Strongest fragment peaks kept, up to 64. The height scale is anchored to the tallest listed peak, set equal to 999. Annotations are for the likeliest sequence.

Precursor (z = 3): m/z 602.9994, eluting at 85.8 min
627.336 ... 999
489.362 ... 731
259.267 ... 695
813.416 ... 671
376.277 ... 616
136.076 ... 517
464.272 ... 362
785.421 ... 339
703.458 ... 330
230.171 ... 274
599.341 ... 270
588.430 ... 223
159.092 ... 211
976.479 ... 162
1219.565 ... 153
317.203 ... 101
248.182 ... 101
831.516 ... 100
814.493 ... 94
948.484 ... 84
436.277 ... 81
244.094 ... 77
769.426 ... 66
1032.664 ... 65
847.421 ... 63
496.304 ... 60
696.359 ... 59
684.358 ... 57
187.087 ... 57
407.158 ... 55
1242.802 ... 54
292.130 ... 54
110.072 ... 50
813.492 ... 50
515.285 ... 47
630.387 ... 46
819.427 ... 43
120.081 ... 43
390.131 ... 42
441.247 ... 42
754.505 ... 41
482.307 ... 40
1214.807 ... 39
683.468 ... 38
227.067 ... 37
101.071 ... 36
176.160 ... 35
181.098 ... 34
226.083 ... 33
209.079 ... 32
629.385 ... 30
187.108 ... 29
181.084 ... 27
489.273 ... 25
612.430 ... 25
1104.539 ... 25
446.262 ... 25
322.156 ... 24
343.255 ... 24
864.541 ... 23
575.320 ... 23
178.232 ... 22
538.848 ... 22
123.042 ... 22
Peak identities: 376.28 = y1, 489.36 = y2, 588.43 = y3, 703.46 = y4, 831.52 = y5, 317.20 = b1, 464.27 = b2, 627.34 = b3, 813.42 = b4, 976.48 = b5, 1104.54 = b6, 1219.57 = b7, 814.49 = y5-NH3, 446.26 = b2-H2O, 436.28 = a2, 599.34 = a3, 785.42 = a4, 948.48 = a5, 244.09 = internal QD, 292.13 = internal YQ, 407.16 = internal YQD, 101.07 = Q immonium, 120.08 = F immonium, 136.08 = Y immonium, 159.09 = W immonium, 230.17 = cleaved tag
Best candidate: (+229.16)-SFYWYQDVIK(+229.16)
Conf.: 0.99
Modified residues: a TMT 6/10/11-plex tag on the N-terminus and a TMT 6/10/11-plex tag on K10 | Chemical formula: C83[13C]8H129N15[15N]2O21 | Mass error: +0.3 ppm | Cleavages seen: 9 of 9 | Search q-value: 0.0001 | Protein match: Aryl-phospho-beta-D-glucosidase BglC (bglC, P42403) | Protein positions: 462-471 | Taxon: Bacillus subtilis

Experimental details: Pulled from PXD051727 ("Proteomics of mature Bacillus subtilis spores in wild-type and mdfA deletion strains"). The biological material was derived from Bacillus subtilis PY79. The sample: strain: PY79; material: mature spores; extract: high pH reversed-phase peptide fraction; fraction: 6. Proteolysis was carried out with trypsin. MS instrument: Orbitrap Fusion.